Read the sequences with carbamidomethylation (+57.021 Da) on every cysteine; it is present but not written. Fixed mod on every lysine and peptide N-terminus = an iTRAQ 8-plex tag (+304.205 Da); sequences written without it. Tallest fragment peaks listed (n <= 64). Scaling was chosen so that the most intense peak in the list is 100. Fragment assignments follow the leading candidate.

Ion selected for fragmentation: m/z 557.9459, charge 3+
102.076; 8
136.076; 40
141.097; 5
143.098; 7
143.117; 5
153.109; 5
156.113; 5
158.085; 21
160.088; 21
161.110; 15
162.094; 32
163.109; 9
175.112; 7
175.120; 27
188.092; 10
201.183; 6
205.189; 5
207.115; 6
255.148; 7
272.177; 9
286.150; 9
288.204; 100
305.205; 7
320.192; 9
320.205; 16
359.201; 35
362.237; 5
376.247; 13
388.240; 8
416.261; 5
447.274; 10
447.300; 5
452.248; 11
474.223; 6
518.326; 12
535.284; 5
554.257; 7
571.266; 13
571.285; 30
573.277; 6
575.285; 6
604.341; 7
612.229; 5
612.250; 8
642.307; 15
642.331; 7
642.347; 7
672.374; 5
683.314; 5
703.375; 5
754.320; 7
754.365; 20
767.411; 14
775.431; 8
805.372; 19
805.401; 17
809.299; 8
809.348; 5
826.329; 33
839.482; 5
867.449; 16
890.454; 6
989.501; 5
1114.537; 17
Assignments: 175.120 (y1) | 272.177 (y2) | 359.201 (y3) | 474.223 (y4) | 571.285 (y5) | 286.150 (y5^2) | 642.331 (y6) | 805.372 (y7) | 452.248 (b1) | 754.365 (b5) | 867.449 (b6) | 255.148 (y2-NH3) | 554.257 (y5-NH3) | 535.284 (b2-H2O) | 136.076 (imm Y)
Candidates: {"M(+15.99)TGSGIYAPDSPR": 0.99}
Formula: C64[13C]7H114N19[15N]O24S | Calculated monoisotopic mass: 1670.8241 Da | Bonds covered: 9 of 12 | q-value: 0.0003 | Protein match: Pantetheinase (VNN1, A0ABI7XC02) | Location: 313-325 | Precursor neutral mass: 1670.816 Da | Residues the ladder does not order: T2-G5

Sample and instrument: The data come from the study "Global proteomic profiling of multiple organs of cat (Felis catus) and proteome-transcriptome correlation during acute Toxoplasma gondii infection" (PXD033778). The origin of the sample is Felis catus. The sample: time: 7 days post-infection. Digestion of the proteins employed trypsin. Spectra were acquired on TripleTOF 5600.